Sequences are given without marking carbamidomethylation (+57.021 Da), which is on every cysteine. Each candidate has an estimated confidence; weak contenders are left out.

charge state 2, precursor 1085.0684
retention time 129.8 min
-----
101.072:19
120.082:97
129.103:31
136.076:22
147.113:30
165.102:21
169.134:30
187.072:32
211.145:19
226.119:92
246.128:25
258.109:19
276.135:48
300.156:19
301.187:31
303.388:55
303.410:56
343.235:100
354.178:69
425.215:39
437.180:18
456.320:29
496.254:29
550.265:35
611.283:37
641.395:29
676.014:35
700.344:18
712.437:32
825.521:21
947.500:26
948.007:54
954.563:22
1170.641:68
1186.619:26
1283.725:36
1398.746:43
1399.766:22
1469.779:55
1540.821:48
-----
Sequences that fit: {"FQPQQAADLSEELAGQLPVK": 0.99}
Modified residues: none
Chemical formula: C96H153N25O32
Monoisotopic mass: 2168.1113 Da
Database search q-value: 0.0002
Source protein: RE39339p (Pdpr, Q8MQN6)
Protein positions: 49-68
Observed mass: 2168.122 Da
Peak labels: 101.072 -> immonium Q, 120.082 -> immonium F, 129.103 -> y1-H2O, 147.113 -> y1, 187.072 -> internal AD, 211.145 -> internal LP, 226.119 -> internal QP, 258.109 -> internal AAD, 276.135 -> b2, 300.156 -> internal ADL, 343.235 -> y3, 354.178 -> internal QPQ, 425.215 -> internal PQQA, 456.320 -> y4, 496.254 -> internal PQQAA, 611.283 -> internal PQQAAD, 641.395 -> y6, 700.344 -> b6, 712.437 -> y7, 825.521 -> y8, 947.500 -> y18^2, 948.007 -> y18^2 isotope, 954.563 -> y9, 1170.641 -> y11, 1283.725 -> y12, 1398.746 -> y13, 1469.779 -> y14, 1540.821 -> y15

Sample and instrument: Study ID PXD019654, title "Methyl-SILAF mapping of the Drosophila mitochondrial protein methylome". The sample derives from Drosophila melanogaster. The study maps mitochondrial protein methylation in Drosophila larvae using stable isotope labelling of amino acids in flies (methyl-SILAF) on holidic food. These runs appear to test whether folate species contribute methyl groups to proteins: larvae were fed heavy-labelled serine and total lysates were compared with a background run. Protein digestion was performed with trypsin. Precursors were fragmented using HCD.